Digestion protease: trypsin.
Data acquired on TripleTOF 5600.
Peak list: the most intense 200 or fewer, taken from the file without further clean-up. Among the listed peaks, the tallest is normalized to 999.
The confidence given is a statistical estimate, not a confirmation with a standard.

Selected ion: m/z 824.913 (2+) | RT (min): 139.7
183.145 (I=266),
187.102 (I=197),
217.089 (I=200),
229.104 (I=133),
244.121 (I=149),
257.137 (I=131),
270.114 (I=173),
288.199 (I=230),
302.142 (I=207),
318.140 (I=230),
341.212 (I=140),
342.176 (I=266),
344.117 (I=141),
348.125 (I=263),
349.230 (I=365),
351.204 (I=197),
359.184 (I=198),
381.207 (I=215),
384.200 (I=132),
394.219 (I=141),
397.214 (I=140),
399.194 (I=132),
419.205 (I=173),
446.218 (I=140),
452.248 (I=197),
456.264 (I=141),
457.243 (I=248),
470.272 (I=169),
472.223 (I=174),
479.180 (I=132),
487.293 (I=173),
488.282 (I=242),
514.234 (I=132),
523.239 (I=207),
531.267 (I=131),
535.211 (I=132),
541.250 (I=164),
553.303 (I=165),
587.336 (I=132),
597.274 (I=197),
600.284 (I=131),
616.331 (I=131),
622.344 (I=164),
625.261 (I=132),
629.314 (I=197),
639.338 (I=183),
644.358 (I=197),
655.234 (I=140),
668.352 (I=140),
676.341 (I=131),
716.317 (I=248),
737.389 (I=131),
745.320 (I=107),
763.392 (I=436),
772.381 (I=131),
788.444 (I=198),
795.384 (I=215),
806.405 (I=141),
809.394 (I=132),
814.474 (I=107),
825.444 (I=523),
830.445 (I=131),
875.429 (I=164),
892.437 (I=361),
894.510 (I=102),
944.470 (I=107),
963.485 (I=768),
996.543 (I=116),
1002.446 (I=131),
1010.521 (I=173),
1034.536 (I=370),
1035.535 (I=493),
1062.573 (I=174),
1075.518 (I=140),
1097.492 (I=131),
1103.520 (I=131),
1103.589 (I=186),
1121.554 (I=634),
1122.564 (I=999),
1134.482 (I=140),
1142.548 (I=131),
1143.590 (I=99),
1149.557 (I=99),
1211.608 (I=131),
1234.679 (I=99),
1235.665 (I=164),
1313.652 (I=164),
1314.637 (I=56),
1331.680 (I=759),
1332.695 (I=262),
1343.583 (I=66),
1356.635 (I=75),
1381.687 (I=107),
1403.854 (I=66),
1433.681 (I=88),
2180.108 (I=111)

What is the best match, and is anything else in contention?
TDTPLSAAEFEQALR (confidence 99%)

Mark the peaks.
963.485 y8+, 1331.680 y12+, 1121.554 y10+, 763.392 y6+, 1034.536 y9+, 892.437 y7+, 1332.695 y12+ iso1, 288.199 y2+, 597.274 b6-H2O+, 487.293 y4+, 470.272 y4-NH3+, 875.429 y7-NH3+, 1313.652 y12-H2O+, 616.331 y5+, 1103.520 y10-H2O+, 1343.583 b13-H2O+, 1314.637 y12-NH3+

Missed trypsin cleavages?
Zero missed sites.

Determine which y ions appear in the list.
y2, y4, y5, y6, y7, y8, y9, y10 and y12.